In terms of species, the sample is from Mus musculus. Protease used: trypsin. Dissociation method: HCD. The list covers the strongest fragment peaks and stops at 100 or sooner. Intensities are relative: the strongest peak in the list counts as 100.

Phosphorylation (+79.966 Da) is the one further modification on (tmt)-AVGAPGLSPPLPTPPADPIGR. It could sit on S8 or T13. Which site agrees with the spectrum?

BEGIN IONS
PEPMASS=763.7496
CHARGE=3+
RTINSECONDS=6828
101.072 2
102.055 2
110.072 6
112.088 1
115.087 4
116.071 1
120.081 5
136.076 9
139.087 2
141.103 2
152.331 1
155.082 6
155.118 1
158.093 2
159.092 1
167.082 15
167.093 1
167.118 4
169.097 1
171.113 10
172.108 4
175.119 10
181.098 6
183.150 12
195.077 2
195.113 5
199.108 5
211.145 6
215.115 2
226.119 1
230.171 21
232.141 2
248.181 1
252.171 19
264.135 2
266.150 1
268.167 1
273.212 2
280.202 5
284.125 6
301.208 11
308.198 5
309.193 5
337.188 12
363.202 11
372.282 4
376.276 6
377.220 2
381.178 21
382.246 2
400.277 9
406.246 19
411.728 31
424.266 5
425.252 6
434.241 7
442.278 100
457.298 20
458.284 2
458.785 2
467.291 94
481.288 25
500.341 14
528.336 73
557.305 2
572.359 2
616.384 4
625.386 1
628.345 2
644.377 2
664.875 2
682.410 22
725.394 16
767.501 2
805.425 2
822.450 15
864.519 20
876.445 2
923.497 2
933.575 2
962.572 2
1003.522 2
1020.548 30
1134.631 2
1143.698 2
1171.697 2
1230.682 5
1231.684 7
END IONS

The answer is S8, corresponding to (tmt)-AVGAPGLS(ph)PPLPTPPADPIGR. The ion evidence from y9 at 923.497, y10 at 1020.548 and y12 at 1230.682 matches a modified S8 and not a modification on T13.

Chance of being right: 0.99
Assignments: y4 = 442.28, b4 = 528.34, y8^2+ = 411.73, y10 = 1020.55, b6 = 682.41, whole tag = 230.17, internal PPAD = 381.18, b3 = 457.30, b8-98 = 864.52, y7 = 725.39, y8 = 822.45, a4 = 500.34, internal PL-28 = 183.15, y7^2+ = 363.20, b1 = 301.21, internal GL = 171.11, y1 = 175.12, b2 = 400.28, y12 isotope = 1231.68, internal PAD = 284.13, internal PT-18 = 181.10, internal PL = 211.15, internal PG = 155.08, y4-17 = 425.25, internal PP = 195.11, y12 = 1230.68, y4-18 = 424.27, internal PT = 199.11, internal PPL = 308.20, internal PP-28 = 167.12, a2 = 372.28, internal AP-28 = 141.10, a1 = 273.21, y9 = 923.50, b11-98 = 1171.70, y5 = 557.31, y8-17 = 805.43, y2-17 = 215.12, y10-17 = 1003.52, y1-17 = 158.09, y6 = 628.35, y2 = 232.14, internal PPA = 266.15, internal GAP = 226.12, b5 = 625.39, internal PGL = 268.17, internal AP = 169.10, imm R-17 = 112.09